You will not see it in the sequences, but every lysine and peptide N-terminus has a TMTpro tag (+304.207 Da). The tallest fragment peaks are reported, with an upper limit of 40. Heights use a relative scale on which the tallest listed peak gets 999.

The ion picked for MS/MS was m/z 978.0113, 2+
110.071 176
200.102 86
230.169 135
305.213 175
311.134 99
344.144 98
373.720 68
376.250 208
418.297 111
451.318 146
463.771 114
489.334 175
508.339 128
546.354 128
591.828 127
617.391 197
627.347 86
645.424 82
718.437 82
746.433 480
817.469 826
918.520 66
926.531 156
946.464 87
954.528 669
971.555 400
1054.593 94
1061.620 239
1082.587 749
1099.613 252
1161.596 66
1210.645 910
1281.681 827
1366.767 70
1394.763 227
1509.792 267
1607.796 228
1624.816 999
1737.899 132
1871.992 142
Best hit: ALQEAHQQALDDLQA (99%)
Modified residues: only the fixed ones
Monoisotopic mass: 1954.0081 Da
Mass error: -0.0 ppm
Backbone bonds with an ion: 13 of 14
Order taken from the database: Q14-A15
Peak labels:
immonium H: 110.071
y2-H2O: 200.102
tag ion: 305.213
internal LDD: 344.144
b1: 376.250
b2: 489.334
b3: 617.391
a4: 718.437
b4: 746.433
b5: 817.469
a6: 926.531
b6: 954.528
a7: 1054.593
b7: 1082.587
b8: 1210.645
b9: 1281.681
a10: 1366.767
b10: 1394.763
b11: 1509.792
b12-NH3: 1607.796
b12: 1624.816
b13: 1737.899

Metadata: Species sampled: Mus musculus. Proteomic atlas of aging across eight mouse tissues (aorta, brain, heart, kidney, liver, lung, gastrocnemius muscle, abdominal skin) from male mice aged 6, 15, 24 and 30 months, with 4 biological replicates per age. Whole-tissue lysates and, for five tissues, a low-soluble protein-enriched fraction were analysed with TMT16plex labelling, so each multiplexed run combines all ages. Experimental condition: strain: C57BL/6J; genotype: wild type; mixed in run: ages 6, 15, 24 and 30 months. The proteins had been digested by trypsin. Spectra were acquired on Orbitrap Fusion Lumos.